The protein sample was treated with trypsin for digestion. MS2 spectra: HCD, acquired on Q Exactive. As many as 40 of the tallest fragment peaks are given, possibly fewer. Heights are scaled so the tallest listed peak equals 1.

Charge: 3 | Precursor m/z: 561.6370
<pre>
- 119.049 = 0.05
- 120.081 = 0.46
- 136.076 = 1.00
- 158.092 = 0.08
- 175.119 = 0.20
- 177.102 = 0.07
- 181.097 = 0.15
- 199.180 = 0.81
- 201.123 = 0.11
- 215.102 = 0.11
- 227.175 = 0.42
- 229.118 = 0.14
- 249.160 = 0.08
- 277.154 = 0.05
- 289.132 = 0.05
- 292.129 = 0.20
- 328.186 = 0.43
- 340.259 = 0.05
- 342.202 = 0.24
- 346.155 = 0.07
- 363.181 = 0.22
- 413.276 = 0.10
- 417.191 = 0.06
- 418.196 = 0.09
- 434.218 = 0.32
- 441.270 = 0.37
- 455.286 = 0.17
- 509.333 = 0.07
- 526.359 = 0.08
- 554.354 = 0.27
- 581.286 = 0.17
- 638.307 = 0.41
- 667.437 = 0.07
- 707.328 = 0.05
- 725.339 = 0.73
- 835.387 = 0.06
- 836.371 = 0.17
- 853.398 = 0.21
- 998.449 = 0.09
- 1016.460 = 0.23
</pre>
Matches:
1. LIVDLIYQSGFAGMR (prob. 0.99)
Molecular formula: C77H123N19O21S | Monoisotopic mass: 1681.8862 Da | Matched intensity: 93% | Bond coverage: 11 of 14 | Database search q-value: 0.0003
What each peak is:
136.08: immonium Y
199.18: a2
725.34: y7
120.08: immonium F
328.19: internal IVD
227.18: b2
638.31: y6
441.27: b4
434.22: y4
554.35: b5
342.20: internal DLI
1016.46: y9
363.18: y3
853.40: y8
175.12: y1
292.13: internal YQ
581.29: y5
836.37: y8-NH3
229.12: internal DL
215.10: internal VD
201.12: internal DL-CO
413.28: a4
418.20: y8-H2O(2+)
998.45: y9-H2O
526.36: a5
249.16: internal IY-CO
158.09: y1-NH3
346.16: y3-NH3
667.44: b6
417.19: y4-NH3
835.39: y8-H2O
277.15: internal IY
707.33: y7-H2O
289.13: y2-NH3